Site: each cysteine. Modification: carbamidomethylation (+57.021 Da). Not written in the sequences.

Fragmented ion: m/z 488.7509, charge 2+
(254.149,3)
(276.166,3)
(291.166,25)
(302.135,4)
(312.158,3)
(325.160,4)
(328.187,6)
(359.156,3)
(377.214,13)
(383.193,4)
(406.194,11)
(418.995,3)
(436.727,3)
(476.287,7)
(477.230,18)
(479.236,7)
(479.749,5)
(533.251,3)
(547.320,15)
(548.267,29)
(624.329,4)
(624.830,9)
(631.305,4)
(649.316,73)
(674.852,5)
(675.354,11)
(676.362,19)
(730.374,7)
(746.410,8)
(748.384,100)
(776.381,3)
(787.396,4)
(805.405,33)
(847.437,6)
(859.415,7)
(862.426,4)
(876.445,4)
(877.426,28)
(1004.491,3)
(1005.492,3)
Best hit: VEVTAADGSK 99%
Mods: none | Chemical formula: C40H69N11O17 | Calculated mass: 975.4873 Da | Bonds covered: 7 of 9 | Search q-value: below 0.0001 | Protein match: Dihydrolipoyl dehydrogenase (BHS09_20770, A0AAE6G222) | Species: Myxococcus xanthus | Stretches of unproven order: G8-K10
Ions assigned: 291.166 -> y3, 325.160 -> y7^2, 328.187 -> b3, 359.156 -> internal TAAD, 406.194 -> y4, 477.230 -> y5, 479.749 -> precursor-H2O^2, 548.267 -> y6, 631.305 -> y7-H2O, 649.316 -> y7, 730.374 -> y8-H2O, 748.384 -> y8, 859.415 -> y9-H2O, 877.426 -> y9
Probably co-isolated: TAEEAVTTR (2+, m/z 489.25): 276.166 -> y2, 302.135 -> b3, 377.214 -> y3, 547.320 -> y5, 676.362 -> y6, 805.405 -> y7, 876.445 -> y8

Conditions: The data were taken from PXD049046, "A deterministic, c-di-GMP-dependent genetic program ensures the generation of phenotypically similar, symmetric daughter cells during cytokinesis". This sample is of Myxococcus xanthus origin. Sample details: material: cells; treatment: biotin 100 µM and cephalexin 35 µg/ml; time: 4 h; medium: 1% CTT liquid medium; extract: streptavidin enrichment of biotinylated proteins, on-bead tryptic digest. Digest: trypsin. Which instrument and fragmentation? Orbitrap Exploris 480 and HCD.